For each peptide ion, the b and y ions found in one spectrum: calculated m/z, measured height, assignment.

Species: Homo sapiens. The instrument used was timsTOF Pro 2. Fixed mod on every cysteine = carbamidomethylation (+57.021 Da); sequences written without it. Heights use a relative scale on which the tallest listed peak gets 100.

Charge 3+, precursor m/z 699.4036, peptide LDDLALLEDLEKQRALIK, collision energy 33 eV
mz:229.118; i:5; ion:b2
mz:260.197; i:15; ion:y2
mz:344.145; i:54; ion:b3
mz:444.318; i:7; ion:y4
mz:457.229; i:9; ion:b4
mz:493.311; i:8; ion:y8²⁺
mz:528.266; i:38; ion:b5
mz:549.853; i:9; ion:y9²⁺
mz:600.419; i:11; ion:y5
mz:607.367; i:12; ion:y10²⁺
mz:641.350; i:7; ion:b6
mz:671.888; i:24; ion:y11²⁺
mz:728.430; i:59; ion:y12²⁺
mz:728.478; i:5; ion:y6
mz:754.435; i:5; ion:b7
mz:784.972; i:80; ion:y13²⁺
mz:820.491; i:100; ion:y14²⁺
mz:856.573; i:10; ion:y7
mz:862.465; i:9; ion:b15²⁺
mz:877.033; i:41; ion:y15²⁺
mz:883.477; i:7; ion:b8
mz:919.007; i:6; ion:b16²⁺
mz:934.546; i:75; ion:y16²⁺
mz:975.549; i:6; ion:b17²⁺
mz:985.615; i:6; ion:y8
mz:992.060; i:40; ion:y17²⁺
mz:1098.699; i:4; ion:y9
mz:1111.588; i:3; ion:b10
mz:1213.726; i:4; ion:y10
mz:1342.769; i:4; ion:y11
mz:1455.853; i:2; ion:y12
mz:1568.937; i:2; ion:y13

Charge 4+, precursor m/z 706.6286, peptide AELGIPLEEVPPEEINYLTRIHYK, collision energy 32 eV
mz:201.087; i:3; ion:b2
mz:310.176; i:7; ion:y2
mz:314.171; i:6; ion:b3
mz:371.193; i:6; ion:b4
mz:447.235; i:8; ion:y3
mz:484.277; i:18; ion:b5
mz:581.329; i:6; ion:b6
mz:604.333; i:6; ion:y9²⁺
mz:660.875; i:6; ion:y10²⁺
mz:694.413; i:7; ion:b7
mz:716.420; i:2; ion:y5
mz:725.396; i:11; ion:y11²⁺
mz:789.917; i:6; ion:y12²⁺
mz:817.468; i:3; ion:y6
mz:823.456; i:9; ion:b8
mz:838.444; i:19; ion:y13²⁺
mz:886.970; i:100; ion:y14²⁺
mz:930.552; i:5; ion:y7
mz:936.504; i:15; ion:y15²⁺
mz:952.499; i:21; ion:b9
mz:1001.026; i:6; ion:y16²⁺
mz:1051.567; i:11; ion:b10
mz:1065.547; i:8; ion:y17²⁺
mz:1093.615; i:2; ion:y8
mz:1122.089; i:3; ion:y18²⁺
mz:1132.594; i:3; ion:b20²⁺
mz:1170.615; i:11; ion:y19²⁺
mz:1207.658; i:4; ion:y9
mz:1227.157; i:2; ion:y20²⁺

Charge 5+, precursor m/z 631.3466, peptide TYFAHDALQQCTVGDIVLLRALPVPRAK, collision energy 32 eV
mz:403.677; i:68; ion:b7²⁺
mz:412.187; i:15; ion:b3
mz:471.304; i:53; ion:y4
mz:524.248; i:76; ion:b9²⁺
mz:560.869; i:63; ion:y10²⁺
mz:570.372; i:34; ion:y5
mz:617.411; i:58; ion:y11²⁺
mz:666.946; i:100; ion:y12²⁺
mz:667.425; i:28; ion:y6
mz:668.293; i:52; ion:b11²⁺
mz:723.488; i:37; ion:y13²⁺
mz:735.310; i:27; ion:b6
mz:780.509; i:47; ion:y7
mz:781.001; i:50; ion:y14²⁺
mz:806.347; i:69; ion:b7
mz:809.512; i:43; ion:y15²⁺
mz:851.546; i:78; ion:y8
mz:859.046; i:67; ion:y16²⁺
mz:909.570; i:55; ion:y17²⁺
mz:919.431; i:66; ion:b8
mz:1047.489; i:28; ion:b9
mz:1175.548; i:23; ion:b10

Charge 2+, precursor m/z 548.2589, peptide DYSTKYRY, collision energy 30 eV
mz:279.098; i:26; ion:b2
mz:467.177; i:23; ion:b4
mz:501.246; i:29; ion:y3
mz:595.272; i:29; ion:b5
mz:629.341; i:36; ion:y4
mz:730.388; i:50; ion:y5
mz:758.336; i:17; ion:b6
mz:817.420; i:100; ion:y6
mz:914.437; i:19; ion:b7
mz:980.484; i:7; ion:y7

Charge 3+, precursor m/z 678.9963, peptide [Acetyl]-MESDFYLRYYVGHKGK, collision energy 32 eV
mz:303.101; i:40; ion:b2
mz:313.193; i:40; ion:y6²⁺
mz:332.229; i:36; ion:y3
mz:390.133; i:16; ion:b3
mz:394.724; i:33; ion:y7²⁺
mz:469.288; i:33; ion:y4
mz:476.256; i:65; ion:y8²⁺
mz:505.160; i:25; ion:b4
mz:526.310; i:46; ion:y5
mz:554.307; i:32; ion:y9²⁺
mz:610.849; i:40; ion:y10²⁺
mz:625.378; i:41; ion:y6
mz:652.228; i:43; ion:b5
mz:692.380; i:42; ion:y11²⁺
mz:765.914; i:75; ion:y12²⁺
mz:788.441; i:21; ion:y7
mz:823.428; i:45; ion:y13²⁺
mz:866.944; i:100; ion:y14²⁺
mz:931.465; i:78; ion:y15²⁺
mz:951.505; i:18; ion:y8
mz:1084.477; i:3; ion:b8
mz:1247.540; i:18; ion:b9

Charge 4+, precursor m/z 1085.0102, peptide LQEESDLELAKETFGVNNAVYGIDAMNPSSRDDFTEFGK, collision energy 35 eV
mz:693.320; i:66; ion:y12²⁺
mz:702.294; i:41; ion:b6
mz:728.361; i:28; ion:y6
mz:743.867; i:61; ion:b13²⁺
mz:815.378; i:44; ion:b7
mz:817.401; i:38; ion:b14²⁺
mz:845.912; i:7; ion:b15²⁺
mz:895.446; i:36; ion:b16²⁺
mz:944.421; i:11; ion:b8
mz:1009.489; i:44; ion:b18²⁺
mz:1045.008; i:42; ion:b19²⁺
mz:1057.505; i:18; ion:b9
mz:1075.478; i:58; ion:y19²⁺
mz:1094.542; i:100; ion:b20²⁺
mz:1125.013; i:81; ion:y20²⁺
mz:1128.542; i:41; ion:b10
mz:1176.074; i:58; ion:b21²⁺
mz:1217.553; i:20; ion:y22²⁺
mz:1256.637; i:36; ion:b11
mz:1274.574; i:56; ion:y23²⁺
mz:1352.619; i:38; ion:y25²⁺
mz:1426.153; i:32; ion:y26²⁺
mz:1486.727; i:14; ion:b13

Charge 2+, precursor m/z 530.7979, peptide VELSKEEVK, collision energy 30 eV
mz:229.118; i:47; ion:b2
mz:342.202; i:49; ion:b3
mz:504.266; i:29; ion:y4
mz:632.361; i:36; ion:y5
mz:686.372; i:28; ion:b6
mz:719.393; i:100; ion:y6
mz:815.415; i:8; ion:b7
mz:832.477; i:56; ion:y7
mz:914.483; i:22; ion:b8
mz:961.520; i:31; ion:y8

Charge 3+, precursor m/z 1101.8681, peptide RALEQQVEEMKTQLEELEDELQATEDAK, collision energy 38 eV
mz:462.219; i:79; ion:y4
mz:563.267; i:65; ion:y5
mz:762.363; i:73; ion:y7
mz:907.459; i:64; ion:b15²⁺
mz:954.500; i:43; ion:b8
mz:1004.490; i:51; ion:y9
mz:1119.516; i:46; ion:y10
mz:1215.079; i:93; ion:b20²⁺
mz:1248.559; i:16; ion:y11
mz:1417.666; i:79; ion:y24²⁺
mz:1543.727; i:100; ion:b26²⁺

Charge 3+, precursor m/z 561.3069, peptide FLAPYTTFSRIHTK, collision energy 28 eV
mz:248.160; i:22; ion:y2
mz:261.160; i:22; ion:b2
mz:332.197; i:23; ion:b3
mz:385.219; i:24; ion:y3
mz:495.280; i:25; ion:y8²⁺
mz:498.303; i:9; ion:y4
mz:545.804; i:24; ion:y9²⁺
mz:627.336; i:27; ion:y10²⁺
mz:654.405; i:12; ion:y5
mz:675.862; i:62; ion:y11²⁺
mz:711.380; i:100; ion:y12²⁺
mz:741.437; i:16; ion:y6
mz:767.922; i:9; ion:y13²⁺
mz:768.404; i:17; ion:b13²⁺
mz:888.505; i:10; ion:y7
mz:989.553; i:9; ion:y8
mz:1090.600; i:23; ion:y9
mz:1253.664; i:4; ion:y10

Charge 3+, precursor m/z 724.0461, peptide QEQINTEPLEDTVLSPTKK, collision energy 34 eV
mz:258.108; i:97; ion:b2
mz:275.208; i:36; ion:y2
mz:386.167; i:13; ion:b3
mz:437.274; i:66; ion:y8²⁺
mz:473.308; i:43; ion:y4
mz:494.787; i:60; ion:y9²⁺
mz:499.251; i:27; ion:b4
mz:559.309; i:66; ion:y10²⁺
mz:560.340; i:39; ion:y5
mz:613.294; i:19; ion:b5
mz:664.377; i:61; ion:y12²⁺
mz:673.424; i:100; ion:y6
mz:714.342; i:48; ion:b6
mz:728.898; i:37; ion:y13²⁺
mz:772.493; i:39; ion:y7
mz:779.422; i:45; ion:y14²⁺
mz:836.444; i:66; ion:y15²⁺
mz:843.384; i:60; ion:b7
mz:873.540; i:38; ion:y8
mz:892.986; i:64; ion:y16²⁺
mz:940.437; i:25; ion:b8
mz:957.015; i:59; ion:y17²⁺
mz:988.567; i:56; ion:y9
mz:1021.536; i:39; ion:y18²⁺
mz:1117.610; i:17; ion:y10
mz:1230.694; i:21; ion:y11
mz:1327.747; i:29; ion:y12